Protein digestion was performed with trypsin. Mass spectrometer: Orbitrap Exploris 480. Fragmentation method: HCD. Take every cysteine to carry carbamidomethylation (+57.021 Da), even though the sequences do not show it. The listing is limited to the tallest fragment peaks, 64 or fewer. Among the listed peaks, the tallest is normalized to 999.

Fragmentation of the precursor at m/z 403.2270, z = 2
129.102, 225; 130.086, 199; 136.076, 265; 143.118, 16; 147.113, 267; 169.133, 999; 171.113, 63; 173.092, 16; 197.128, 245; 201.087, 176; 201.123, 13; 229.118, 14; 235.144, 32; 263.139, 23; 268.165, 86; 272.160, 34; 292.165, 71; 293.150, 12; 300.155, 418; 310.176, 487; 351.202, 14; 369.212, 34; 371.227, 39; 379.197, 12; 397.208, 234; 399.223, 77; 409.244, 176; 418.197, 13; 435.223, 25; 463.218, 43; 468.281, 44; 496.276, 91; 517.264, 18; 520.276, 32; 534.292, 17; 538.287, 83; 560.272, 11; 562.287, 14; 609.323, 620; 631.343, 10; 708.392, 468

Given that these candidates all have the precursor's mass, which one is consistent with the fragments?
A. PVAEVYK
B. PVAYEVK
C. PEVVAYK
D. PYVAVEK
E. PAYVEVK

A. Matched b and y fragment ions: 10 for A, 7 for B, 4 for C, 2 for D and 3 for E.

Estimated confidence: 0.99
Peaks accounted for: a2 (169.133) | y5 (609.323) | y2 (310.176) | y6 (708.392) | internal VAE (300.155) | y1 (147.113) | imm(Y) (136.076) | b2 (197.128) | b4 (397.208) | y1-H2O (129.102) | y1-NH3 (130.086) | internal AE (201.087) | y3 (409.244) | b5 (496.276) | b3 (268.165) | y4 (538.287) | internal VAEV (399.223) | y2-H2O (292.165) | internal VA (171.113) | a5 (468.281) | internal AEVY (463.218) | a4 (369.212) | internal VY-CO (235.144) | y4-H2O (520.276) | internal VY (263.139) | internal AE-CO (173.092) | internal VA-CO (143.118) | internal EV (229.118) | internal EV-CO (201.123) | y2-NH3 (293.150) | b4-H2O (379.197)